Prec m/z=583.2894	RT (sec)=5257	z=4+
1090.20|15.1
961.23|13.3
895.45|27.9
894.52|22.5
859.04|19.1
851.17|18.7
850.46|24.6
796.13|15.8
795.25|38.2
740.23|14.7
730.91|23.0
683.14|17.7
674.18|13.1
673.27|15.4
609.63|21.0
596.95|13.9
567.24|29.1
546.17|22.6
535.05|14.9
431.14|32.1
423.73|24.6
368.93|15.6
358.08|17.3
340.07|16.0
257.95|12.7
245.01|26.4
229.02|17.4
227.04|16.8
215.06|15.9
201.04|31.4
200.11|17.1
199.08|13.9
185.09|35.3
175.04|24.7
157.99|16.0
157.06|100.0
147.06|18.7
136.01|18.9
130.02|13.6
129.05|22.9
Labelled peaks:
m/z 175.04: y1 +R
m/z 431.14: y3 +QK
m/z 546.17: y4 +D
m/z 683.14: y5 +H
m/z 423.73: y6^2 +Y
m/z 961.23: y7 +N[Deamidated]
m/z 609.63: y9^2 +KE
m/z 730.91: y11^2 +LE
m/z 795.25: y12^2 +E
m/z 596.95: y14^3 +AQ
m/z 185.09: b2 +AL
m/z 850.46: y13-18^2
m/z 157.06: a2
m/z 136.01: immonium Y
Best candidate: ALEDLAQELEKEN[Deamidated]YHDQKR (high)
PTMs: deamidation on N13
Precursor mass error: +4.2 ppm
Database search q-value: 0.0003
Source protein: Spectrin beta chain, erythrocytic (SPTB, P11277)
Taxon: Homo sapiens
Precursor neutral mass: 2329.128 Da

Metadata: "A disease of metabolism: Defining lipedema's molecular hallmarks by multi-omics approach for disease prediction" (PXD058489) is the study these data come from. Species: Homo sapiens. The sample was digested using trypsin. For these measurements the instrument was Orbitrap Fusion Lumos. Fragment masses are of low resolution, good to about 0.5 m/z.